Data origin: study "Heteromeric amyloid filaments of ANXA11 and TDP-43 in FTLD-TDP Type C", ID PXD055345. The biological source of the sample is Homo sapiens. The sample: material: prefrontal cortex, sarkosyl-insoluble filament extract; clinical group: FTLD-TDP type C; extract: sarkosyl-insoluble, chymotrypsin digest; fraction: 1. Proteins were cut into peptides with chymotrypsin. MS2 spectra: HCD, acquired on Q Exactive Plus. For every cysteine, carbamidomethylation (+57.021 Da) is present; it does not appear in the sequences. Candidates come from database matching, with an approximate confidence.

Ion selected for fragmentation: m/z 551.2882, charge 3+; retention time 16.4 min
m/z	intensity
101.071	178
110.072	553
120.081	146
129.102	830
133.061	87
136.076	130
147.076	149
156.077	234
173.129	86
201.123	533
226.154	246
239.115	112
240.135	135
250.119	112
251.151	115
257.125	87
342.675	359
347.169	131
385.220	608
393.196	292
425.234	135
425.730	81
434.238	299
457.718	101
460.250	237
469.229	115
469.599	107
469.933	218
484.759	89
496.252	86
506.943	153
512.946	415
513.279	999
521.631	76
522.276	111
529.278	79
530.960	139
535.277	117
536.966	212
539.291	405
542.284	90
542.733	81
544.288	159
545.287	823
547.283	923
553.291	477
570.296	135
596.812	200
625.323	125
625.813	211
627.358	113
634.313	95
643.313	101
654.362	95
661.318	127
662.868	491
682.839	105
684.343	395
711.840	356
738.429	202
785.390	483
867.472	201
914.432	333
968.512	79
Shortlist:
1) RIDQPKETHSIGRD - 99%
Mods: none; Molecular formula: C68H114N24O24; Precursor error: -0.6 ppm; Share of listed intensity explained: 65%; Bond coverage: 8 of 13; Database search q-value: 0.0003; Organism: Homo sapiens; Observed mass: 1650.843 Da; Order taken from the database: R1-D3, P5-K6, G12-D14
Fragment ions: y3 = 347.169, y4 = 460.250, y5 = 547.283, y6 = 684.343, y6++ = 342.675, y7 = 785.390, y7++ = 393.196, y8 = 914.432, y8++ = 457.718, y10++ = 570.296, y11++ = 634.313, b3 = 385.220, b4 = 513.279, b6 = 738.429, b7 = 867.472, b7++ = 434.238, b8 = 968.512, b8++ = 484.759, b9++ = 553.291, b10++ = 596.812, y5-H2O = 529.278, y11-H2O++ = 625.323, y11-NH3++ = 625.813, y12-H2O++ = 682.839, b4-NH3 = 496.252, b7-H2O++ = 425.234, b7-NH3++ = 425.730, b9-H2O++ = 544.288, precursor-H2O+++ = 545.287, internal SI-CO = 173.129, internal SI = 201.123, internal PK = 226.154, internal TH = 239.115, imm Q = 101.071, imm H = 110.072